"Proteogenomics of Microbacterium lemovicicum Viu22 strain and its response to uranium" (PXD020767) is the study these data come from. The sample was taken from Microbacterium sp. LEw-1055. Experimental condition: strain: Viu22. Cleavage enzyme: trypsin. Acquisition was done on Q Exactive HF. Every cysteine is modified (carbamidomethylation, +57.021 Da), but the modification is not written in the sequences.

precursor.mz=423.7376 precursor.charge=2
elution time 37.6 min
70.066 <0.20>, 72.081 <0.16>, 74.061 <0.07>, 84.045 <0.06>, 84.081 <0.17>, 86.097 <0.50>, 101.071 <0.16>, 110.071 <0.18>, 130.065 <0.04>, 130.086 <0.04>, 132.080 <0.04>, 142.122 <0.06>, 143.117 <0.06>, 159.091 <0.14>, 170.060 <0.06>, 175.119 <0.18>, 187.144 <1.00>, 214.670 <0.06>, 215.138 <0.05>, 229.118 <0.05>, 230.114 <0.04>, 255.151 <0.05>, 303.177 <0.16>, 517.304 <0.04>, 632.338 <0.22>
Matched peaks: y1 175.119; y2 303.177; y4 517.304; y5 632.338; b2 215.138; a1 74.061; a2 187.144; internal ID 229.118; internal TQ 230.114; imm(Q-NH3) 84.045; imm(L/I) 86.097; imm(Q) 101.071
Proposed sequence: TIDLTQR, probable, 95%
Formula: C35H63N11O13
Cleavages seen: 4 of 6
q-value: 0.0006